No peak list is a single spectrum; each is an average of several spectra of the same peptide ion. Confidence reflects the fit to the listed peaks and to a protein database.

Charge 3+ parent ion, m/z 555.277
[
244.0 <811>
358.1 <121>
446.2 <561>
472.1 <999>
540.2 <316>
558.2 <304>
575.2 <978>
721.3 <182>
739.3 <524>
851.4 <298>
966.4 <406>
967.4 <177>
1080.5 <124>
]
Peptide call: DLNEILDLYENGQK
Estimated probability: 90%
Modifications: none
Elemental formula: C72H114N18O27
Explained intensity: 73%
Bond coverage: 6 of 13
Labelled peaks:
446.2 y4
575.2 y5 +E
851.4 y7 +LY
966.4 y8 +D
540.2 y9++ +L
472.1 b4
558.2 y5-NH3
721.3 y6-NH3
967.4 y8 13C

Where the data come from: Material from Zea mays was analysed. The data were collected using HCD fragmentation. Low-resolution MS/MS; allow 0.5 m/z on fragment masses.